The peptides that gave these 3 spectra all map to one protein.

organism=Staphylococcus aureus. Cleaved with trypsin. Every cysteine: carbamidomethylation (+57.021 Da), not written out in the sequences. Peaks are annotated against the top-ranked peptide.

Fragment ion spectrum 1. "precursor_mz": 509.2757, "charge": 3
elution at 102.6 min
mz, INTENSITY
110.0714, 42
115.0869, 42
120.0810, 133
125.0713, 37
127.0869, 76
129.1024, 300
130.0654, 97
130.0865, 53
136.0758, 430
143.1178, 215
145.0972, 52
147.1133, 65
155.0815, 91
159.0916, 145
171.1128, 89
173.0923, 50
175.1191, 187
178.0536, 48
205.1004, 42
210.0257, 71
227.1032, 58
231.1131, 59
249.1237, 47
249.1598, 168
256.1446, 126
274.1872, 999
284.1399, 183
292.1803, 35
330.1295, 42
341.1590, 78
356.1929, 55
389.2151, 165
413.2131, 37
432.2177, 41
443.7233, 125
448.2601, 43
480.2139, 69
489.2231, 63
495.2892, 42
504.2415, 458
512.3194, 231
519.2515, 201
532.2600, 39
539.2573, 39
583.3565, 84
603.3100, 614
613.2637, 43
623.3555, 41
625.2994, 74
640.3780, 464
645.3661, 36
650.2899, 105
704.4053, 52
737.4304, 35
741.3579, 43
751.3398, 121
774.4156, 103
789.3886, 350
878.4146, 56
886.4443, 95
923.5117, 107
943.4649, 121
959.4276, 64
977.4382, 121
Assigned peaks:
  175.1191 y1
  274.1872 y2
  389.2151 y3
  504.2415 y4
  603.3100 y5
  789.3886 y6
  886.4443 y7
  443.7233 y7^2
  943.4649 y8
  512.3194 b5
  583.3565 b6
  292.1803 b6^2
  640.3780 b7
  737.4304 b8
  923.5117 b9
  495.2892 b5-NH3
  623.3555 b7-NH3
  127.0869 GP-CO internal
  155.0815 GP internal
  256.1446 PW-CO internal
  284.1399 PW internal
  330.1295 VDD internal
  341.1590 GPW internal
  356.1929 VNAA internal
  613.2637 PWVDD internal
  159.0916 imm W
Shortlist: {"KVVNAAGPWVDDVR": 0.99}

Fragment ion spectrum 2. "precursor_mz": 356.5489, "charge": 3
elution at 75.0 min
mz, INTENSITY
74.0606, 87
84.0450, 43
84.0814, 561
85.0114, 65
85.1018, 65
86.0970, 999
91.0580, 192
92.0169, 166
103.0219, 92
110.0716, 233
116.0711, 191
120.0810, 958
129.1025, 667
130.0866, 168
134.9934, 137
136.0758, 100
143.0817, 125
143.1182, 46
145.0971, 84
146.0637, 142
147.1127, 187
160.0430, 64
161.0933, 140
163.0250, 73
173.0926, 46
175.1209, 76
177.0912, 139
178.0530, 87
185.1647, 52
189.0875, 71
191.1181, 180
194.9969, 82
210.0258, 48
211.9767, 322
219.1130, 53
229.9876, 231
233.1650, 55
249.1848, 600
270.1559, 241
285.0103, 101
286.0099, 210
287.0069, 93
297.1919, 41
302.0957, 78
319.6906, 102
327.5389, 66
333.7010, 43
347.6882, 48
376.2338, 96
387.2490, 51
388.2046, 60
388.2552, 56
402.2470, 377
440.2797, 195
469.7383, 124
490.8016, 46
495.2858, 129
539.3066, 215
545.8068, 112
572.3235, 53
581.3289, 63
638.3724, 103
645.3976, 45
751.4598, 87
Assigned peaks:
  175.1209 y1
  402.2470 y4
  539.3066 y5
  270.1559 y5^2
  638.3724 y6
  319.6906 y6^2
  751.4598 y7
  376.2338 y7^2
  440.2797 y8^2
  490.8016 y9^2
  327.5389 y9^3
  189.0875 b2
  333.7010 b6^2
  161.0933 a2
  74.0606 imm T
  84.0814 imm K-NH3
  86.0970 imm L/I
  110.0716 imm H
Shortlist: {"STKLVHGGLR": 0.99}

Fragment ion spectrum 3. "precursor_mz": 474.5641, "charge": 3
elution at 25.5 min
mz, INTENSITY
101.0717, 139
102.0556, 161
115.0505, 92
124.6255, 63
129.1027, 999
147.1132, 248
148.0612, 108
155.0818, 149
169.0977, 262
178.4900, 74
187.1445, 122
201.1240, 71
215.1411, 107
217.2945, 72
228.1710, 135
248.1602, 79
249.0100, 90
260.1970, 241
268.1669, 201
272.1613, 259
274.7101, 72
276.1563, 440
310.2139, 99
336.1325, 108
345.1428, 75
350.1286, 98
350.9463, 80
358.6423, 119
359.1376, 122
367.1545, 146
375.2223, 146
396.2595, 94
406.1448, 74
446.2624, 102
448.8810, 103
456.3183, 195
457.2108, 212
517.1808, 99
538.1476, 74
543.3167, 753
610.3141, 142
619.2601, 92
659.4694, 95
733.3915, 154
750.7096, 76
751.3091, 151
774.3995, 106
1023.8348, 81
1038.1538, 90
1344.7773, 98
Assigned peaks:
  148.0612 y1
  276.1563 y2
  375.2223 y3
  446.2624 y4
  543.3167 y5
  272.1613 y5^2
  751.3091 b7
  619.2601 b6-H2O
  367.1545 b7-H2O^2
  102.0556 a1
  268.1669 PAV internal
  396.2595 PAVK internal
  101.0717 imm Q
Shortlist: {"EAQHGNNQPAVKE": 0.99}

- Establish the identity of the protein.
  Aerobic glycerol-3-phosphate dehydrogenase (glpD, Q99UH2).

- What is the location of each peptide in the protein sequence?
  STKLVHGGLR (61-70), KVVNAAGPWVDDVR (225-238), EAQHGNNQPAVKE (545-557).

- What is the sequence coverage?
  Coverage by residue: 37 of 557 (7%).